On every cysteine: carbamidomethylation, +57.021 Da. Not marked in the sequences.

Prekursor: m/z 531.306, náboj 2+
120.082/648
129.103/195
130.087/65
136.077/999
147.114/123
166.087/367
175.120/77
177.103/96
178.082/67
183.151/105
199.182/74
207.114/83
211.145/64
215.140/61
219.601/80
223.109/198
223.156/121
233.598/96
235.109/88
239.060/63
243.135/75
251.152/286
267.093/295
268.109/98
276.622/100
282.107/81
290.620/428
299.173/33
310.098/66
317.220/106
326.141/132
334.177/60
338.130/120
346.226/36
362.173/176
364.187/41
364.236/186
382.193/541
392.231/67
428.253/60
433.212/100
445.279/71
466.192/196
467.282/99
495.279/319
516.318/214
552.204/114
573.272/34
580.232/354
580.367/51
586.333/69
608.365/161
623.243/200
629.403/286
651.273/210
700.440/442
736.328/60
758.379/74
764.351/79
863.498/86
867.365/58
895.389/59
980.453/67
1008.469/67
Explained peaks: 147.114 y1 +K, 317.220 y3 +GL, 445.279 y4 +Q, 516.318 y5 +A, 629.403 y6 +L, 700.440 y7 +A, 863.498 y8 +Y, 362.173 b3 +(fo)-VAY, 433.212 b4 +A, 129.103 y1-H2O, 130.087 y1-NH3, 428.253 y4-NH3, 334.177 a3, 299.173 internal-QGL, 136.077 Imm-Y
Leading candidate: (fo)-VAYALAQGLK
Confidence in the match: 90%
Modifications: formylation on the N-terminus
Chemical formula: C49H80N12O14
Calculated monoisotopic mass: 1060.5917 Da
Intensity explained: 30%
Protein: Triosephosphate isomerase, cytosolic (CTIMC, P48491)
Species: Arabidopsis thaliana

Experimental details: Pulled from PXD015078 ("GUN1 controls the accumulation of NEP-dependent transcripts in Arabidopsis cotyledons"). The sample was sourced from Arabidopsis thaliana. The sample: strain: Col-0; genotype: wild type; material: seedlings (cotyledons); treatment: lincomycin; time: 6 days after sowing; extract: soluble protein fraction. The protease here was trypsin. Source instrument: Q Exactive.